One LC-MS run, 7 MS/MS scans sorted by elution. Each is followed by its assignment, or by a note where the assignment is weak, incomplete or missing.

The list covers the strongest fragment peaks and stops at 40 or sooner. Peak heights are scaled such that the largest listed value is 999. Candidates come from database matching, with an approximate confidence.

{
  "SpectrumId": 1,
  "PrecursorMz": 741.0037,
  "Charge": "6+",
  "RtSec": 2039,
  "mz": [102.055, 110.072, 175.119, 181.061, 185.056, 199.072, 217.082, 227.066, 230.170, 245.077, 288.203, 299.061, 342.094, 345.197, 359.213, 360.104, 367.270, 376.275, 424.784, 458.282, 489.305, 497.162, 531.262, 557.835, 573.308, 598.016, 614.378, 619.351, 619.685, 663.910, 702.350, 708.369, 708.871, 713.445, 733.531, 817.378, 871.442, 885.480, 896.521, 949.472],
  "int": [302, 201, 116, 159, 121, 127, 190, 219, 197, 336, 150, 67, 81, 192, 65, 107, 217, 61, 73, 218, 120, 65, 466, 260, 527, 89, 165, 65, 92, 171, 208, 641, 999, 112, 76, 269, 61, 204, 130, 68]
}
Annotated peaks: 376.275 y(1) +K[+229.1629], 733.531 y(2) +K[+229.1629], 367.270 y(2)^2, 424.784 y(3)^2 +D, 489.305 y(4)^2 +E, 557.835 y(5)^2 +H, 614.378 y(6)^2 +L, 663.910 y(7)^2 +V, 713.445 y(8)^2 +V, 619.351 y(12)^3, 345.197 b(1) +[+229.1629]-D, 458.282 b(2) +L, 573.308 b(3) +D, 702.350 b(4) +E, 817.378 b(5) +D, 342.094 int DED-H2O, 360.104 int DED, 497.162 int HEDD, 102.055 E immonium, 110.072 H immonium, 230.170 tag ion, 619.685 y(12)^3 iso1
Best hit: [+229.1629]-DLDEDEDEDEDDVGEHEDDHP[+15.9949]GMEVVLHEDK[+229.1629]K[+229.1629] selected as M+3
Assignment confidence: 65%
Other contenders: [+229.1629]-DLDEDEDEDEDDVGEHEDDHPGM[+15.9949]EVVLHEDK[+229.1629]K[+229.1629] selected as M+3 [20%]

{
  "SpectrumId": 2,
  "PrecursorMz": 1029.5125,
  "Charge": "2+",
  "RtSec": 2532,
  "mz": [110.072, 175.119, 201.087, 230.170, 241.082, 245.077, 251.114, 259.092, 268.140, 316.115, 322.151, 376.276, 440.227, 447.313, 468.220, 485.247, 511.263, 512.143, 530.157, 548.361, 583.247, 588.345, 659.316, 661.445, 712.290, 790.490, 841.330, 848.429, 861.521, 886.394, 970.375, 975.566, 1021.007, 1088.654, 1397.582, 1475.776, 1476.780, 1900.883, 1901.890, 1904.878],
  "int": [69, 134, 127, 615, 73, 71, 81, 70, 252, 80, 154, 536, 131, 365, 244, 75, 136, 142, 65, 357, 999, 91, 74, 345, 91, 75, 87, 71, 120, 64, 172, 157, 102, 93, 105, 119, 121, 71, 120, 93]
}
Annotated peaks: 376.276 y(1) +K[+229.1629], 447.313 y(2) +A, 548.361 y(3) +T, 661.445 y(4) +L, 790.490 y(5) +E, 861.521 y(6) +A, 975.566 y(7) +N, 1088.654 y(8) +I, 1475.776 y(11) +EEE, 841.330 b(5), 970.375 b(6) +E, 1397.582 b(10), 1021.007 precursor-NH3^2, 230.170 tag ion, 1476.780 y(11) iso1
Best hit: [+229.1629]-AEDEEEINAELTAK[+229.1629] with a potassium ion in place of a proton (+37.956 Da); the site is not settled
Assignment confidence: 90%
Other contenders: n/a

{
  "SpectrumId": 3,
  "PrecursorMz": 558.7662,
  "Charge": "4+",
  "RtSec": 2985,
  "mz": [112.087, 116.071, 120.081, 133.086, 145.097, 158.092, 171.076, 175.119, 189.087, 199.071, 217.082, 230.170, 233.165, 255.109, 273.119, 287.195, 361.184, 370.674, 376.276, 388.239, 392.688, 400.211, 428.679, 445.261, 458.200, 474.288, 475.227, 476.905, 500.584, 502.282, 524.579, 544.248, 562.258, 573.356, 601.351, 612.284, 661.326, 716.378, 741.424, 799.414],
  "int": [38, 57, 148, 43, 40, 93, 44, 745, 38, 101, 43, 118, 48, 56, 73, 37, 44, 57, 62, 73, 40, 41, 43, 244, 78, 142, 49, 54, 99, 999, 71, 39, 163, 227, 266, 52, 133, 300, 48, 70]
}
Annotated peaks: 175.119 y(1) +R, 361.184 y(3) +AD, 475.227 y(4) +N, 562.258 y(5) +S, 661.326 y(6) +V, 287.195 b(1) +[+229.1629]-G, 388.239 b(2) +T, 445.261 b(3) +G, 502.282 b(4) +G, 601.351 b(5) +V, 716.378 b(6) +D, 158.092 y(1)-NH3, 273.119 y(2)-NH3, 458.200 y(4)-NH3, 544.248 y(5)-H2O, 799.414 b(7)-H2O, 474.288 a(4), 573.356 a(5), 189.087 int DT-CO, 199.071 int DT-H2O, 217.082 int DT, 112.087 R-NH3 immonium, 120.081 F immonium, 230.170 tag ion
Best hit: [+229.1629]-GTGGVDTAAVGGVFDVSNADR + a calcium ion in place of two protons (+37.947 Da) (site open)
Assignment confidence: 90%
Other contenders: n/a

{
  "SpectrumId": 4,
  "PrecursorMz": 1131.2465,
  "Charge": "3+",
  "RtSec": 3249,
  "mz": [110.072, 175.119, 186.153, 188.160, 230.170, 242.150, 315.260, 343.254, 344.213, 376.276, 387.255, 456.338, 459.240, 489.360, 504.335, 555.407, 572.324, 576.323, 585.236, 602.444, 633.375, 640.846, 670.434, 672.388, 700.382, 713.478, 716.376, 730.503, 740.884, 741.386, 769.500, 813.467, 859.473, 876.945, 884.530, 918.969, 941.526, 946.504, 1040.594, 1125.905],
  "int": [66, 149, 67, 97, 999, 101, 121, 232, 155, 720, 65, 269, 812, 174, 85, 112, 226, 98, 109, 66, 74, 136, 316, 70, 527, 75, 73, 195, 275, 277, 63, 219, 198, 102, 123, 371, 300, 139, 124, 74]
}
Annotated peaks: 376.276 y(1) +K[+229.1629], 489.360 y(2) +I, 602.444 y(3) +L, 730.503 y(4) +Q, 344.213 b(1) +[+229.1629]-N, 459.240 b(2) +D, 572.324 b(3) +L, 700.382 b(4) +Q, 813.467 b(5) +L, 941.526 b(6) +Q, 1040.594 b(7) +V, 713.478 y(4)-NH3, 672.388 a(4), 242.150 int LQ, 230.170 tag ion
Best hit: [+229.1629]-NDLQLQVQAEADGLADAEERC[+47.9847]DQLIK[+229.1629]
Assignment confidence: 35%
Other contenders: n/a

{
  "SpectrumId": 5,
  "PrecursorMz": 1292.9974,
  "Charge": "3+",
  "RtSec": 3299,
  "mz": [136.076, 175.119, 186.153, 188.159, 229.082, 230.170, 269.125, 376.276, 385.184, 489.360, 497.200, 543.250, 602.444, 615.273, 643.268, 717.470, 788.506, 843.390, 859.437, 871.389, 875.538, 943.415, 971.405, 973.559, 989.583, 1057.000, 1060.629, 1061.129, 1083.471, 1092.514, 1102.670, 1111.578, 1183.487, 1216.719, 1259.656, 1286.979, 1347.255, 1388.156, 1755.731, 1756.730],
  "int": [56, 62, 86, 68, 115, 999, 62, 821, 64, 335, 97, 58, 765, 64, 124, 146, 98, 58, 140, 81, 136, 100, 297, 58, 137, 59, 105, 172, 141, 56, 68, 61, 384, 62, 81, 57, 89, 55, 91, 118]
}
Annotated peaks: 376.276 y(1) +K[+229.1629], 489.360 y(2) +L, 602.444 y(3) +L, 717.470 y(4) +D, 788.506 y(5) +A, 875.538 y(6) +S, 989.583 y(7) +N, 1102.670 y(8) +L, 1216.719 y(9) +N, 1057.000 b(16)^2, 1092.514 b(17)^2 +A, 543.250 int REEQ, 136.076 Y immonium, 230.170 tag ion
Best hit: [+229.1629]-QREEQAEPDGTEVADK[+100.0160]AAYLQNLNSADLLK[+229.1629] selected as M+2
Assignment confidence: 40%
Other contenders: n/a

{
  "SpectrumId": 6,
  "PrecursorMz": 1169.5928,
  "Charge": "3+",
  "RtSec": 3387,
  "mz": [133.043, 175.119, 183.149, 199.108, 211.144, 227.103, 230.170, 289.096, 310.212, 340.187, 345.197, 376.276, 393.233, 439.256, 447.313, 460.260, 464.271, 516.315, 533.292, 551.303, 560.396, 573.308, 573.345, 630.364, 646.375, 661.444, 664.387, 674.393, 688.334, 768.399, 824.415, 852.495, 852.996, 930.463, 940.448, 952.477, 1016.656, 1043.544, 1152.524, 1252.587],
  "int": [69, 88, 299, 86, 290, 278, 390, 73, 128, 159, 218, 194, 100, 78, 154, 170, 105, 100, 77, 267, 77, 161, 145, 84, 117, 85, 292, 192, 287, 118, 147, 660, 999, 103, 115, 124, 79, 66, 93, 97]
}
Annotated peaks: 175.119 y(1) +R, 516.315 y(3) +LK[+100.0160], 768.399 y(5) +HD, 940.448 y(7) +GD, 1152.524 y(9) +PD, 393.233 b(1) +[+229.1629]-Y, 464.271 b(2) +A, 551.303 b(3) +S, 664.387 b(4) +I, 824.415 b(5) +C[+57.0215], 952.477 b(6) +Q, 1252.587 b(9) +QN[+0.9840]G, 533.292 b(3)-H2O, 646.375 b(4)-H2O, 310.212 int IVP, 340.187 int PEI, 439.256 int PIVE, 133.043 C(cam) immonium, 230.170 tag ion
Best hit: [+229.1629]-YASIC[+57.0215]QQN[+0.9840]GIVPIVEPEILPDGDHDLK[+100.0160]R
Assignment confidence: 40%
Other contenders: n/a

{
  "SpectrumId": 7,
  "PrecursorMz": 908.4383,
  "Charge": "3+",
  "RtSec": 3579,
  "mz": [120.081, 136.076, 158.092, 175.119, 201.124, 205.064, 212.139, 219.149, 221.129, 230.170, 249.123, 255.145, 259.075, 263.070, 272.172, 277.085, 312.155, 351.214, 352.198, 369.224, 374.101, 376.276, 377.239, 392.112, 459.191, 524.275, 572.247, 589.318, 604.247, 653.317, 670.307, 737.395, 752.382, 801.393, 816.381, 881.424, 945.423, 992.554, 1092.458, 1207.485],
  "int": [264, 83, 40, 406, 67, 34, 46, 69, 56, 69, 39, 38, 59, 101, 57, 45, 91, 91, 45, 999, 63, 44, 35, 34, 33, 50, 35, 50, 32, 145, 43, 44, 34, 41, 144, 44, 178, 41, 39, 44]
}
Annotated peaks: 175.119 y(1) +R, 272.172 y(2) +P, 369.224 y(3) +P, 801.393 y(7), 377.239 b(1) +[+229.1629]-F, 1092.458 b(6), 1207.485 b(7) +D, 158.092 y(1)-NH3, 255.145 y(2)-NH3, 351.214 y(3)-H2O, 352.198 y(3)-NH3, 737.395 y(7)-CH4SO, 992.554 y(10)-CH4SO, 205.064 int GM[+15.9949], 221.129 int TF-CO, 249.123 int TF, 120.081 F immonium, 136.076 Y immonium, 230.170 tag ion
Best hit: [+229.1629]-FM[+31.9898]EYEMDLTFVGVVGM[+15.9949]LDPPR
Assignment confidence: 25%
Other contenders: [+229.1629]-FMEYEM[+31.9898]DLTFVGVVGM[+15.9949]LDPPR [15%]

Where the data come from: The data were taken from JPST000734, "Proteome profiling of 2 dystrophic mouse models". organism=Mus musculus. Recorded for this sample: strain: C57BL/6 background; material: tibialis anterior muscle; health: mixed: healthy and Duchenne muscular dystrophy models; multiplexed genotypes: wild type, mdx, mdx52 (3 mice each); fraction: IEF fraction 07. The sample was digested using trypsin. Which instrument and fragmentation? Q Exactive and HCD.